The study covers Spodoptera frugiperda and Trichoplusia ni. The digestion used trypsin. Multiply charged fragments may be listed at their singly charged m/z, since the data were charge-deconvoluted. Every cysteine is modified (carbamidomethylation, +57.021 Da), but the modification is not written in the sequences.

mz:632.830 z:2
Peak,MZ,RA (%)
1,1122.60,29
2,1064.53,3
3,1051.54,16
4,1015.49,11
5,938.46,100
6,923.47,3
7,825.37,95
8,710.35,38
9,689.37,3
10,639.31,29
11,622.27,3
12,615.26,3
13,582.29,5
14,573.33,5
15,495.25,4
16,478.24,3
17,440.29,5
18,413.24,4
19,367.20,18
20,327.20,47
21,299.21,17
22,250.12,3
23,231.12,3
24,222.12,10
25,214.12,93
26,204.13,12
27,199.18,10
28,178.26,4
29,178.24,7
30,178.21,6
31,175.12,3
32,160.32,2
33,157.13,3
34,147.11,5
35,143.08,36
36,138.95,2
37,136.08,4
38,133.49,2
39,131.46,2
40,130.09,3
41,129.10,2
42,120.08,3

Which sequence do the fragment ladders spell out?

The 2+ precursor ion, m/z 632.830, has neutral mass 1263.645 Da.

y fragments, read from the C-terminus, starting with one water and one proton (19.018):
y1 147.11: +128.09 = K
y2 204.13: +57.02 = G
y3 367.20: +163.07 = Y
y4 495.25: +128.05 = Q
y5 582.29: +87.04 = S
y6 639.31: +57.02 = G
y7 710.35: +71.04 = A
y8 825.37: +115.02 = D
y9 938.46: +113.09 = L/I
y10 1051.54: +113.08 = L/I
Mass difference, last y ion to MH+: 213.11 = a gap that may be G + R, or N + V (this step gives no order)

The b ladder begins at 1.007 (a proton) and is read from the N-terminus:
b? 143.08: +142.07 = perhaps A + A
b? 214.12: +71.04 = A
b? 327.20: +113.08 = L/I
b? 440.29: +113.09 = L/I

Sequence with mass gaps: [142.07]ALLDAGSQYGK. Leu and Ile weigh the same, so both are written L.

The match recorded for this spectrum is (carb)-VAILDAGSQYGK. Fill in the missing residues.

142.07 = (carb)-V (calculated 142.074)
The peptide's calculated mass is 1263.646 Da.

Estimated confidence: 0.90
Peak labels: {"y9": 938.46, "y8": 825.37, "b2": 214.12, "b3": 327.20, "y7": 710.35, "b1": 143.08, "y6": 639.31, "y3": 367.20, "a3": 299.21, "y10": 1051.54, "y2": 204.13, "b4": 440.29, "y1": 147.11, "y5": 582.29, "y4": 495.25, "Y immonium": 136.08, "internal AILD": 413.24, "y1-NH3": 130.09, "y1-H2O": 129.10}